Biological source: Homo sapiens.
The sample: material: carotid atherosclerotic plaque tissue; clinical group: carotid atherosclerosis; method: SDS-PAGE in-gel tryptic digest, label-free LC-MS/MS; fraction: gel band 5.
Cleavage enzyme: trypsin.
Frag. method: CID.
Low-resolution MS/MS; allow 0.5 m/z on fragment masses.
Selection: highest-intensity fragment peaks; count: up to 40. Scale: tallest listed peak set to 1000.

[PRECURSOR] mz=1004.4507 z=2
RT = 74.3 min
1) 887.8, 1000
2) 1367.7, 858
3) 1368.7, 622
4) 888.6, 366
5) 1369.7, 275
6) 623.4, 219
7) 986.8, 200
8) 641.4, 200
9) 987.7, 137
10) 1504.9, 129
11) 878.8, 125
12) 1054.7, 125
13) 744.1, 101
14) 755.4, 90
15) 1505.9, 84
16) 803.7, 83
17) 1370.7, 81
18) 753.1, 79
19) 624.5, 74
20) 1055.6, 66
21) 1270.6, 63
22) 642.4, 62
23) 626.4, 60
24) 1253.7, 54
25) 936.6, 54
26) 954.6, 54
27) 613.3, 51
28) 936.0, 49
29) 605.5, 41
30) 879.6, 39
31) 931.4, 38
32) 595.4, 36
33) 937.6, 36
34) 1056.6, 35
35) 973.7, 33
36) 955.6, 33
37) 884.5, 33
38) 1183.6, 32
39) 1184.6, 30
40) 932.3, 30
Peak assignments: y4+ = 626.4, y5+ +E = 755.4, y6+ +E = 884.5, y8+ +GL = 1054.7, y9+ +E = 1183.6, y10+ +S = 1270.6, y11+ +P = 1367.7, y12+ +H = 1504.9, y12++ = 753.1, y13++ +T = 803.7, y15++ +PA = 887.8, b6+ = 641.4, b9+ +PSE = 954.6, b12+ +GLE = 1253.7, y12-H2O++ = 744.1, b6-H2O+ = 623.4, b9-H2O+ = 936.6, b6-H2O+ 13C = 624.5, b6+ 13C = 642.4, b9-H2O+ 13C = 937.6, b9+ 13C = 955.6, y8+ 13C = 1055.6, y9+ 13C = 1184.6, y11+ 13C = 1368.7, y12+ 13C = 1505.9
Match: FSPATHPSEGLEENYC[+71.0371]R (0.70) / another sequence or form (0.30)